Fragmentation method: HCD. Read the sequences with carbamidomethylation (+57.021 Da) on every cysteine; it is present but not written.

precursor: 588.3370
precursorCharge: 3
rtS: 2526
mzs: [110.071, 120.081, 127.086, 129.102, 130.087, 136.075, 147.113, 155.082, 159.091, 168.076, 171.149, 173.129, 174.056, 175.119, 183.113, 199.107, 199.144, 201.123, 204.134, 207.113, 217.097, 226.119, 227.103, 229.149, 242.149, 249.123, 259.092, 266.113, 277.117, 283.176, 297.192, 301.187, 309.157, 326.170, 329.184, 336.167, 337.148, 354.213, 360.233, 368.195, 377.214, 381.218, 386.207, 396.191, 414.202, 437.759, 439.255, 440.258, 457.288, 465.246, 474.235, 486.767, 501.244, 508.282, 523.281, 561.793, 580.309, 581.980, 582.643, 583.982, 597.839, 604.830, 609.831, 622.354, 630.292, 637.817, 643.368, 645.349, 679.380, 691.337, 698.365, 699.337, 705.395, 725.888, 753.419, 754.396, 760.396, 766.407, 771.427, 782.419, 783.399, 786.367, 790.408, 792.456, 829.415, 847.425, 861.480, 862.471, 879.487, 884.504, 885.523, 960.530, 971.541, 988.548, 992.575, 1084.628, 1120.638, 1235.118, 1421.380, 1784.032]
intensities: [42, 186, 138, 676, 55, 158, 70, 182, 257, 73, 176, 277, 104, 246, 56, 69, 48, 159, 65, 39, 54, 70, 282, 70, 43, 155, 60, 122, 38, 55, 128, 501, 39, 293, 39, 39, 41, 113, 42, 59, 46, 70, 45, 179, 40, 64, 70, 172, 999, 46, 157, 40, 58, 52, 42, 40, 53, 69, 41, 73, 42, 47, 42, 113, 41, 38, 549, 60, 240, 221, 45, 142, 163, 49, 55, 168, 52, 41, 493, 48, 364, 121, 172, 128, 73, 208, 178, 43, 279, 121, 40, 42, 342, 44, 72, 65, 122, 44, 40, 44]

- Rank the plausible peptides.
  {"GPAKPEVLSIQWPGKR": "99%"}

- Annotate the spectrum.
  175.119 y1 | 360.233 y3 | 457.288 y4 | 229.149 y4(2+) | 643.368 y5 | 771.427 y6 | 884.504 y7 | 971.541 y8 | 1084.628 y9 | 705.395 y12(2+) | 155.082 b2 | 226.119 b3 | 354.213 b4 | 580.309 b6 | 679.380 b7 | 792.456 b8 | 879.487 b9 | 992.575 b10 | 1120.638 b11 | 754.396 y6-17 | 861.480 b9-18 | 862.471 b9-17 | 645.349 b12-17(2+) | 127.086 a2 | 173.129 internal-LS-28 | 183.113 internal-LS-18 | 199.107 internal-PE-28 | 201.123 internal-LS | 227.103 internal-PE | 242.149 internal-IQ | 283.176 internal-PGK | 297.192 internal-PAK | 326.170 internal-PEV | 329.184 internal-SIQ | 439.255 internal-PEVL | 622.354 internal-PAKPEV | 159.091 immonium W